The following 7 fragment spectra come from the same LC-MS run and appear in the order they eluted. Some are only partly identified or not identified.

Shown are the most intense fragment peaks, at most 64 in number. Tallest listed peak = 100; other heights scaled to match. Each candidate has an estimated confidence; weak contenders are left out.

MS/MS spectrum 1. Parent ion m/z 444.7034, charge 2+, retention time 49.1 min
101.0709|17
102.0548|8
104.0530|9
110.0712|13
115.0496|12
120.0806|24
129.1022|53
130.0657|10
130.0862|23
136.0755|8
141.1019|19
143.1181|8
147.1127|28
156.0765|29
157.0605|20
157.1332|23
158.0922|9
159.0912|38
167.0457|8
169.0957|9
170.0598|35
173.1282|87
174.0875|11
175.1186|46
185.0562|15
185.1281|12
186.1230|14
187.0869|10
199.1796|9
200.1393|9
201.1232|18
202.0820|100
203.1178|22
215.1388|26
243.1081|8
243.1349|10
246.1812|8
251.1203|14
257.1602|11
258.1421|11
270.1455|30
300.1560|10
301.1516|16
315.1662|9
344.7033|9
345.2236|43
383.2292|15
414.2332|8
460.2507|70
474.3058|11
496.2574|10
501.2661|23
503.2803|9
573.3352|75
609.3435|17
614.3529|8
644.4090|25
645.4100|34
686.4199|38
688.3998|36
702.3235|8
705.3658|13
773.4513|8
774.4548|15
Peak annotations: y1 +H 156.08, y2 +S 243.11, y6 702.32, imm(H) 110.07, imm(F) 120.08, imm(W) 159.09
Sequence: WPNTFSH
Posterior probability: 0.30
Next best: something unlisted 0.70

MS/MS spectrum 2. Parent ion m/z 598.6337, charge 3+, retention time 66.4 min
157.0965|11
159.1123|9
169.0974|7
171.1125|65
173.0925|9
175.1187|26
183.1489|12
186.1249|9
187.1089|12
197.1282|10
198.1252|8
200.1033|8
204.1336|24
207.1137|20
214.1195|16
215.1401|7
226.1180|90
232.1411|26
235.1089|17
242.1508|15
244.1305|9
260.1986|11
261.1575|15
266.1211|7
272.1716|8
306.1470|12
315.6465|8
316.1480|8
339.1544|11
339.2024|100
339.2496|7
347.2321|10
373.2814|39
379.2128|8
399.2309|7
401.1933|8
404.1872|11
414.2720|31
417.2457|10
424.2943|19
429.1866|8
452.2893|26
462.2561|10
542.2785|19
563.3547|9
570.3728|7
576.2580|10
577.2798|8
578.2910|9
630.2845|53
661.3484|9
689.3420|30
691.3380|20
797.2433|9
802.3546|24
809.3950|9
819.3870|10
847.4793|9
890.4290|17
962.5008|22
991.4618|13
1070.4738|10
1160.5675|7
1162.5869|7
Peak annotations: y2 +LK 260.20, y3 +S 347.23, y4 +D 462.26, y5 +D 577.28, y6 +N 691.34, y7 +Q 819.39, y8 +A 890.43, y9 +T 991.46, b2 +IG 171.11, b4 +HA 379.21, b5 +Y 542.28, b6 +F 689.34, y7-NH3 802.35, y7-H2O++ 401.19, a6 661.35
Sequence: IGHAYFLTAQNDDSLK as its M+1 isotope
Posterior probability: 0.99

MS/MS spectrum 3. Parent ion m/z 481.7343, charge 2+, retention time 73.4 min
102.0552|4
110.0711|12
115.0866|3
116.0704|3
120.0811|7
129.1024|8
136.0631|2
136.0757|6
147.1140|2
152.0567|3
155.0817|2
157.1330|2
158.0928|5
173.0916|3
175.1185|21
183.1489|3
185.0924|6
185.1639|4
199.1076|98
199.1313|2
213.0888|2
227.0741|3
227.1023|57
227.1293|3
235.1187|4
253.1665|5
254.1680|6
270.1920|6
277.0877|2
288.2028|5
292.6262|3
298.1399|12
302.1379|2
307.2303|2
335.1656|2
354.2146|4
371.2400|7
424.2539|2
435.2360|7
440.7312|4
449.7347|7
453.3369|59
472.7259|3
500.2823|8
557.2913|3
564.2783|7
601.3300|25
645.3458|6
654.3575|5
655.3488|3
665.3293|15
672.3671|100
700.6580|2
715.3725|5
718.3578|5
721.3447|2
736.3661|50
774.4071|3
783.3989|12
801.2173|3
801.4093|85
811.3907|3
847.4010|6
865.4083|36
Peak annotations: y1 +R 175.12, y2 +I 288.20, y3 +M(ox) 435.24, y4 +E 564.28, y5 +T 665.33, y6 +A 736.37, y7 +E 865.41, b2 +PE 227.10, b3 +A 298.14, y1-NH3 158.09, y2-H2O 270.19, y3-CH4SO 371.24, y4-CH4SO 500.28, y5-CH4SO 601.33, y6-CH4SO 672.37, y6-H2O 718.36, y7-CH4SO 801.41, y7-H2O 847.40, a2 199.11, precursor-CH4SO++ 449.73, precursor-H2O++ 472.73, int. AT-H2O 155.08, int. AT 173.09, int. EM(ox) 277.09, imm(E) 102.06
Sequence: PEATEM(ox)IR
Posterior probability: 0.99

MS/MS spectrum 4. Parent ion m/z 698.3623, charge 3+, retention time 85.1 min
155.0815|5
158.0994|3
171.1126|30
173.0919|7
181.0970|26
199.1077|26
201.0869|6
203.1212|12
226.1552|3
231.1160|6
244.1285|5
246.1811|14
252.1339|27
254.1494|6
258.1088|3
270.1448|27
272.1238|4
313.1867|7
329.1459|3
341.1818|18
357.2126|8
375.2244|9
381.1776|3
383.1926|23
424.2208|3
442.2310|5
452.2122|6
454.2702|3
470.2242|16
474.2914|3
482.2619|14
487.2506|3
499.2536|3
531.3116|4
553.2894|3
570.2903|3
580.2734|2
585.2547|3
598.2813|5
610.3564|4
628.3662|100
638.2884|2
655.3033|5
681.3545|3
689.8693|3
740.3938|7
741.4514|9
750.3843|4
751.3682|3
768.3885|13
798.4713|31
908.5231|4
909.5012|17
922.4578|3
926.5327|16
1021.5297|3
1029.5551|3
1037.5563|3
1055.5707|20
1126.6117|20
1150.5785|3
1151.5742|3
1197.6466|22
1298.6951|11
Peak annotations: y10 1029.56, b2 +MV 231.12, a2 203.12
Sequence: MVIGTTGFDAAGK(cam)QALADAAK
Posterior probability: 0.30
Next best: RGVASLC(cam)IGGGEATAVGIELY 0.15; something unlisted 0.55
The fragments do not clearly separate these candidates.

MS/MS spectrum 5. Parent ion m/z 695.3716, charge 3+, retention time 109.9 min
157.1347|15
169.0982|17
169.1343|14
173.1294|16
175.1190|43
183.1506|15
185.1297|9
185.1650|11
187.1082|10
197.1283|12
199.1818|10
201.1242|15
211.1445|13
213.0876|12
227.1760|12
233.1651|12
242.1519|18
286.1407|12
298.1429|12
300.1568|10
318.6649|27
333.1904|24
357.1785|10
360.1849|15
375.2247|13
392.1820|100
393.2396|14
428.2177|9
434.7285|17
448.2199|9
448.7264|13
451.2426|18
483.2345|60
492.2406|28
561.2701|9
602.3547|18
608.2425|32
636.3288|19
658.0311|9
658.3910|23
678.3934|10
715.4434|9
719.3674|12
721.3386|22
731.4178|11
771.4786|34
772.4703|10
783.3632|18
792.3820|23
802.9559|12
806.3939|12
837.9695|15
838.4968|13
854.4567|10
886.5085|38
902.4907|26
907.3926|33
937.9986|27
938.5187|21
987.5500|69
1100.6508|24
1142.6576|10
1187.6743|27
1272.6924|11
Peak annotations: y1 +R 175.12, y5 658.39, y6 +I 771.48, y7 +D 886.51, y8 +T 987.55, y9 +L 1100.65, y10 +S 1187.67, b3 +RVH 393.24, b6 +GGE 636.33, b6++ 318.66, b7 +M(ox) 783.36, b7++ 392.18, b8++ +L 448.73, b9++ +S 492.24, b3-H2O 375.22, b7-CH4SO 719.37, b9-H2O++ 483.23, int. LS-CO 173.13, int. IL-CO 199.18, int. LS 201.12, int. IL 227.18, int. IQ 242.15, int. DIQ 357.18
Sequence: RVHGGEM(ox)LSLTDIQEILR as its M+1 isotope
Posterior probability: 0.99

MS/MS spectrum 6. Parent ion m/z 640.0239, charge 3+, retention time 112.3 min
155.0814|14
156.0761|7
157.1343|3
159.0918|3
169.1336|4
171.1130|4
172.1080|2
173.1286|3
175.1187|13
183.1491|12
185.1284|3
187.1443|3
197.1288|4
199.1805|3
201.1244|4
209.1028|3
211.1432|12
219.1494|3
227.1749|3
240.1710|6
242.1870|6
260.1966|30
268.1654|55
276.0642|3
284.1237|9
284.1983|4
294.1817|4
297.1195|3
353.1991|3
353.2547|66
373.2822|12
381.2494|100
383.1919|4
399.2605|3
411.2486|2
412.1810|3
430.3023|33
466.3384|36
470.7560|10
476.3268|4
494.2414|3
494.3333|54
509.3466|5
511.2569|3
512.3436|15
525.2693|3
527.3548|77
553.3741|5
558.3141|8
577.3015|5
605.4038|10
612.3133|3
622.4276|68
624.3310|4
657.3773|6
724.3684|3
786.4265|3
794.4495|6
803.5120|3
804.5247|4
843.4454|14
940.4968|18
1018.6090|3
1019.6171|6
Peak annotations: y1 +R 175.12, y3 +VH 411.25, y4 +F 558.31, y5 +V 657.38, y6 +E 786.43, y7 +G 843.45, y8 +P 940.50, y8++ 470.76, b2 +VP 197.13, b3 +A 268.17, b4 +N(deam) 383.19, b5 +Q 511.26, b6 +I 624.33, b8 +LG 794.45, a2 169.13, a3 240.17
Sequence: VPAN(deam)QILGLAPGEVFVHR
Posterior probability: 0.95

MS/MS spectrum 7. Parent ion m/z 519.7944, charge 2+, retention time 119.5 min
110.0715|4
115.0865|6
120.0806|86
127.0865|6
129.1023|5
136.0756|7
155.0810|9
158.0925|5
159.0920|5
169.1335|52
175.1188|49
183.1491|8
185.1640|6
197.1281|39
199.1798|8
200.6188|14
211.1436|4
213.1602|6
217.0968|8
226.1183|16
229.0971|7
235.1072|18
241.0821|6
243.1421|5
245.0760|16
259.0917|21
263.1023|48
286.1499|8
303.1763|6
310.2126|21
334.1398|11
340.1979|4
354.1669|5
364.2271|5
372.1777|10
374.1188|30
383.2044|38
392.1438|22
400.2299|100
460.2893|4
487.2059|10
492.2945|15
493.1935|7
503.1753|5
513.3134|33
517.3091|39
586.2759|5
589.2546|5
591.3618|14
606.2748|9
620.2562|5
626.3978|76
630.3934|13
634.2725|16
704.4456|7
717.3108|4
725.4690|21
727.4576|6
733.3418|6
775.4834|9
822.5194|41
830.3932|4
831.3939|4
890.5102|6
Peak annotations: y1 +R 175.12, y4 +FIG 492.29, y5 +V 591.36, y6 +L 704.45, y7 +A 775.48, y8 +D 890.51, b2 +FD 263.10, b3 +A 334.14, y1-NH3 158.09, a2 235.11, imm(F) 120.08
Sequence: FDALVFIGR as its M+1 isotope
Posterior probability: 0.99

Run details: The sample analysed here came from Cupriavidus metallidurans CH34. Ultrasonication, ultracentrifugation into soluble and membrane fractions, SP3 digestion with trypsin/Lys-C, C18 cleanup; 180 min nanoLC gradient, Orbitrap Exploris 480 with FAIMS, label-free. Conditions of this sample: medium: Tris-buffered mineral salt medium with sodium gluconate. The protease used was trypsin. Acquisition details: instrument Orbitrap Exploris 480, fragmentation HCD.